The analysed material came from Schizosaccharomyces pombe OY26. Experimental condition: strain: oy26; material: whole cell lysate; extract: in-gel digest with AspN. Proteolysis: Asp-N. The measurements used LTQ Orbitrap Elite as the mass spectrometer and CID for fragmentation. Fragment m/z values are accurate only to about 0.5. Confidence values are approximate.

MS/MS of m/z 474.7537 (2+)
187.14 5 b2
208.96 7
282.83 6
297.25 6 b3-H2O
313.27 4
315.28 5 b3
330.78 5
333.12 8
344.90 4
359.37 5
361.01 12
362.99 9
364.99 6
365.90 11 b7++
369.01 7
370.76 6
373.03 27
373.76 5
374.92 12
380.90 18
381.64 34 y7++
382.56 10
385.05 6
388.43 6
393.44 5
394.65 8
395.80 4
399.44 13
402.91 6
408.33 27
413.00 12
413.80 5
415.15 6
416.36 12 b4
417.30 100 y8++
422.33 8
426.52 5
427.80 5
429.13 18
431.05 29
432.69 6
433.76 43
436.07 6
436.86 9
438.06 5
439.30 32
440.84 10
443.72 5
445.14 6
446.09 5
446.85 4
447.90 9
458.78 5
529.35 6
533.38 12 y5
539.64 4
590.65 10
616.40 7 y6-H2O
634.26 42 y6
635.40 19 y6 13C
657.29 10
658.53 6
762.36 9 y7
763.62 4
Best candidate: DAKTKEGLS
Conf.: secure
Other candidates: none
Elemental formula: C39H69N11O16 | Calculated monoisotopic mass: 947.4924 Da | Share of listed intensity explained: 34% | Backbone bonds with an ion: 5 of 8 | Neutral mass: 947.493 Da